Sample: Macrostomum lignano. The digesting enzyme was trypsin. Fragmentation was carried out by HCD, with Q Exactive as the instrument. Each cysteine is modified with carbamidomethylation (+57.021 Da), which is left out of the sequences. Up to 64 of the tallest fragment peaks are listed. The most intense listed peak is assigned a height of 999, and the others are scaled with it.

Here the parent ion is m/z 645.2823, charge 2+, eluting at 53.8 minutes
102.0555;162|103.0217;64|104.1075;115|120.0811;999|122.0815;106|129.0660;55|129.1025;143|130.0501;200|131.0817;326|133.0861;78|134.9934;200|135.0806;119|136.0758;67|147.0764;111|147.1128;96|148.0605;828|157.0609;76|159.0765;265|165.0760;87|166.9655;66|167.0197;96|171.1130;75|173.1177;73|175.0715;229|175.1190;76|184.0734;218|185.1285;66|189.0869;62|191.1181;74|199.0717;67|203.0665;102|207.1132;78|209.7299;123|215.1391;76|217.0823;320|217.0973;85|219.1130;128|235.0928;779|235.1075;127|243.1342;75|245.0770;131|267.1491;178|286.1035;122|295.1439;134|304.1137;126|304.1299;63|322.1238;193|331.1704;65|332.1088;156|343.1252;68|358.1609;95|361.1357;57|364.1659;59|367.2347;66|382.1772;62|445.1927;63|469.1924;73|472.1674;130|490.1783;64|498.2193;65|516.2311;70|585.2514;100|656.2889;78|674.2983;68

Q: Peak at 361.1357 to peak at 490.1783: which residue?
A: Measured gap 129.0426 versus residue mass 129.0426: a match to glutamate (E).

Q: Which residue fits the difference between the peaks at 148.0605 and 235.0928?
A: For a gap of 87.0323, the match is serine (S), with residue mass 87.0320.

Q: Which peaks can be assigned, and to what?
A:
- y1 +E, 148.0605
- y2 +S, 235.0928
- y3 +S, 322.1238
- y4 +F, 469.1924
- b2 +SA, 159.0765
- b4 +SD, 361.1357
- b5 +E, 490.1783
- b7 +LA, 674.2983
- y1-H2O, 130.0501
- y2-H2O, 217.0823
- y3-H2O, 304.1137
- b4-H2O, 343.1252
- b5-H2O, 472.1674
- b6-H2O, 585.2514
- b7-H2O, 656.2889
- a2, 131.0817
- SS-CO internal, 147.0764
- SS-H2O internal, 157.0609
- SS internal, 175.0715
- LA internal, 185.1285
- AF-CO internal, 191.1181
- SD internal, 203.0665
- FS-CO internal, 207.1132
- EL-CO internal, 215.1391
- FS-H2O internal, 217.0973
- AF internal, 219.1130
- FS internal, 235.1075
- EL internal, 243.1342
- DE internal, 245.0770
- FF-CO internal, 267.1491
- FF internal, 295.1439
- SDE internal, 332.1088
- DEL internal, 358.1609
- FFS-H2O internal, 364.1659
- FFS internal, 382.1772
- SDEL internal, 445.1927
- immonium E, 102.0555
- immonium F, 120.0811

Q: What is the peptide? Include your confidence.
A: SASDELAFFSSE, probability 99%

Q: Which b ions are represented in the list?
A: b2, b4, b5 and b7.

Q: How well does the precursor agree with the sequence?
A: The m/z should be 645.2802 in theory, so the error is +3.2 ppm.

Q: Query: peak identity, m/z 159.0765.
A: Ion: b2. m/z: 159.0765. Corresponds to the first 2 residues (SA), charge 1+.